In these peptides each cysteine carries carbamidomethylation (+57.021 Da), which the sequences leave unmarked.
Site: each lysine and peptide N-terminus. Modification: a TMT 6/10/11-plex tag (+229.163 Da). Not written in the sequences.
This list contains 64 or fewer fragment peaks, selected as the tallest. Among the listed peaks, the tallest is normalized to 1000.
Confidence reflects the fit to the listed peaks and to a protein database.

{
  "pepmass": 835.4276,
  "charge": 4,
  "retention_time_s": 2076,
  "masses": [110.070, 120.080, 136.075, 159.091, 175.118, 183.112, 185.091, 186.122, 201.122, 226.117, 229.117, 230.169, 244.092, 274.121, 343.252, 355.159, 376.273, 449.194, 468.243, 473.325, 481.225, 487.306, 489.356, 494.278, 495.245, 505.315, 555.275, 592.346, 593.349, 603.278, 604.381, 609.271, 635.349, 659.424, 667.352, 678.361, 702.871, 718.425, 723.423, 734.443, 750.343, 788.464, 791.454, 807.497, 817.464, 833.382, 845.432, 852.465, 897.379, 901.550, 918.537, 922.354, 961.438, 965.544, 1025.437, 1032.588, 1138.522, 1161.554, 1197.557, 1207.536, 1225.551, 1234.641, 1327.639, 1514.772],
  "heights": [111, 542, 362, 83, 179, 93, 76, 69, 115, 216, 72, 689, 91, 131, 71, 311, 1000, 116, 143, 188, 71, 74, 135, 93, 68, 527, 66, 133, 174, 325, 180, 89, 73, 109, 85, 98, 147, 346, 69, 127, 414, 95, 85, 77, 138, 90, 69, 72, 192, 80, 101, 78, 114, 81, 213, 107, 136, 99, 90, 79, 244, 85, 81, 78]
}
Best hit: EEDFM[+15.9949]QLSPQELISVISNDSLNVEK (99%)
Modified residues: oxidation on M5; Elemental formula: C139[13C]8H238N32[15N]2O51S; Calculated monoisotopic mass: 3337.7005 Da; Mass error: -5.7 ppm; Order not fixed by the main ion series: E1-D3, P9-I16, S17-D19, S20-L21
Fragment assignments: [(120.080, "immonium F"), (183.112, "int(LS-H2O)"), (185.091, "int(SP)"), (201.122, "int(LS)"), (226.117, "int(PQ)"), (229.117, "int(VE)"), (230.169, "cleaved tag"), (355.159, "int(PQE)"), (376.273, "y1"), (468.243, "int(PQEL)"), (487.306, "y2-H2O"), (505.315, "y2"), (603.278, "b3"), (604.381, "y3"), (718.425, "y4"), (750.343, "b4"), (833.382, "b5-CH4SO"), (897.379, "b5"), (918.537, "y6"), (961.438, "b6-CH4SO"), (1025.437, "b6"), (1138.522, "b7"), (1161.554, "b8-CH4SO"), (1197.557, "a8"), (1207.536, "b8-H2O"), (1225.551, "b8"), (1234.641, "y9")]

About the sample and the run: Digested with trypsin. Fragmentation type: HCD.